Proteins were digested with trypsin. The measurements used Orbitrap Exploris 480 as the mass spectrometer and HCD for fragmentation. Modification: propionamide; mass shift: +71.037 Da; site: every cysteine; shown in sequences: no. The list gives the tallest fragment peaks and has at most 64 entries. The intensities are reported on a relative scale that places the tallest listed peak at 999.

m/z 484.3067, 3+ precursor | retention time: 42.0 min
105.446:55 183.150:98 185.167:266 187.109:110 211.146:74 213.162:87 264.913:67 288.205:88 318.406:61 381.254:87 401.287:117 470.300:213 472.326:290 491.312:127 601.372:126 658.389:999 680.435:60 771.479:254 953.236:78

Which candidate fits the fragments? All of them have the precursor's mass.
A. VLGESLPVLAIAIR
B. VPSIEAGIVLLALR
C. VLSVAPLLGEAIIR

Answer C: VLSVAPLLGEAIIR. Ion types: b and y; matched: 3 for A, 2 for B and 10 for C.

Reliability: high, 99%
Peaks accounted for:
* 183.15 = internal PL-CO
* 185.17 = a2
* 187.11 = internal SV
* 211.15 = internal PL
* 213.16 = b2
* 288.21 = y2
* 381.25 = b4-H2O
* 401.29 = y3
* 470.30 = b5
* 472.33 = y4
* 491.31 = y9^2
* 601.37 = y5
* 658.39 = y6
* 680.44 = b7
* 771.48 = y7